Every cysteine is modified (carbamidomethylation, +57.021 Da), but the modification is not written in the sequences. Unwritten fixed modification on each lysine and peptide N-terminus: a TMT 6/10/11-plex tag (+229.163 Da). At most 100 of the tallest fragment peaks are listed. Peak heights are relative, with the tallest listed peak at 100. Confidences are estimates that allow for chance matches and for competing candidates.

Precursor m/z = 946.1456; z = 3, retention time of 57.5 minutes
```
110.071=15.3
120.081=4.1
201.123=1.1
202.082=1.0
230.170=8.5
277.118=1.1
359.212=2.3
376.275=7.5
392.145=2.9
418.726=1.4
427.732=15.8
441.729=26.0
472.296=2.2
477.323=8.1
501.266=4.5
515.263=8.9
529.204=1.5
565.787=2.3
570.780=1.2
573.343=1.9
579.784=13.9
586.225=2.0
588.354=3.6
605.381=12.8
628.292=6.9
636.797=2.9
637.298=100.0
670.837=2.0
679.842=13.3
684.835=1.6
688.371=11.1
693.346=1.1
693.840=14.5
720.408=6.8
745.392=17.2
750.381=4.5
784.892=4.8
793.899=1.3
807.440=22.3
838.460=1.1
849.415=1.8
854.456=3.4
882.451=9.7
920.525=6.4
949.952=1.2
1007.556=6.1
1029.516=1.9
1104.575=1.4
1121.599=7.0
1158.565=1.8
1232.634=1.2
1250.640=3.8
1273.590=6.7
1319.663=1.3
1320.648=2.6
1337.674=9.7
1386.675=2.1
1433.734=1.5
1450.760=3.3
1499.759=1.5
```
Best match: ELTDGHFEDILSENSISDQTK, 0.99
Modifications: only the fixed ones; Bond coverage: 20 of 20; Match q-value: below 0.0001; Precursor neutral mass: 2835.415 Da; Residues the ladder does not order: none
Labelled peaks: 637.298 b9++ | 441.729 b6++ | 807.440 y5+ | 745.392 b5+ | 110.071 Imm-H | 693.840 b10++ | 579.784 b8++ | 605.381 y3+ | 688.371 b4+ | 1337.674 y10+ | 882.451 b6+ | 515.263 b7++ | 230.170 tag ion | 477.323 y2+ | 376.275 y1+ | 1121.599 y8+ | 628.292 b9-H2O++ | 720.408 y4+ | 1273.590 b9+ | 920.525 y6+ | 1007.556 y7+ | 784.892 b12-H2O++ | 750.381 b11++ | 120.081 Imm-F | 1250.640 y9+ | 588.354 y3-NH3+ | 854.456 a6+ | 1450.760 y11+ | 392.145 int FED | 1320.648 y10-NH3+ | 359.212 b1+ | 472.296 b2+ | 1386.675 b10+ | 1029.516 b7+ | 573.343 b3+ | 1158.565 b8+ | 849.415 b13-H2O++ | 684.835 b10-H2O++ | 529.204 int HFED | 1499.759 b11+ | 1433.734 y11-NH3+ | 1104.575 y8-NH3+ | 793.899 b12++ | 1319.663 y10-H2O+ | 570.780 b8-H2O++ | 1232.634 y9-H2O+ | 949.952 b15-H2O++ | 201.123 int LS | 277.118 int FE | 202.082 int NS

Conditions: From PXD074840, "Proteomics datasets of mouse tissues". The sample material stems from Mus musculus. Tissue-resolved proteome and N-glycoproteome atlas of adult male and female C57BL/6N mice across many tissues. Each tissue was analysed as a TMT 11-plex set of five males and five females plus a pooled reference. Conditions of this sample: strain: C57BL/6N; sex: male and female mixed in TMT set. The proteins had been digested by trypsin. Fragmentation was carried out by HCD, with Orbitrap Exploris 240 as the instrument.